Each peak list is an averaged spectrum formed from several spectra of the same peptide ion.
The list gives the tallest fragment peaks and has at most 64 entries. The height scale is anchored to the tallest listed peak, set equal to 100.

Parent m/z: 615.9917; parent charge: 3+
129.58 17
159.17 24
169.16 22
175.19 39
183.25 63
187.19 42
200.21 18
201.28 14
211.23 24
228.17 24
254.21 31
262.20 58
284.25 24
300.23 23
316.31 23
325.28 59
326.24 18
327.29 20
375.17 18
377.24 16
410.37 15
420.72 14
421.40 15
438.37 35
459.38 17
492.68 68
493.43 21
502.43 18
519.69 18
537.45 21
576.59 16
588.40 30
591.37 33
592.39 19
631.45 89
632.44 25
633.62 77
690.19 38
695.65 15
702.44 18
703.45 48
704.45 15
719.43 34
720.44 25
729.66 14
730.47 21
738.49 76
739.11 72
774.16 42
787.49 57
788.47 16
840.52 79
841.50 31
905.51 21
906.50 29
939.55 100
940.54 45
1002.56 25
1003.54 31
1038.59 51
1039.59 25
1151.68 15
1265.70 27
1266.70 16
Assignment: EGLAPINLVVHDEFHR, probability 99%
Modified residues: none | Theoretical neutral mass: 1844.9533 Da | Explained intensity: 48% | Order not shown by the fragments: E1-G2, F14-H15
Ions assigned:
mz,ion
159.17,a2
169.16,b2-H2O
175.19,y1
187.19,b2
300.23,b3
459.38,y3
492.68,y12+++
519.69,y8++
576.59,y9++
588.40,y4
633.62,y10++
690.19,y11++
703.45,y5
704.45,y5 M+1
729.66,y12-H2O++
738.49,y12++
774.16,y13++
840.52,y6
841.50,y6 M+1
939.55,y7
940.54,y7 M+1
1038.59,y8
1039.59,y8 M+1
1151.68,y9
1265.70,y10
1266.70,y10 M+1

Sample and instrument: Sample origin: Zea mays. Fragmentation method: HCD. The fragment scans are low resolution (about ±0.5 m/z).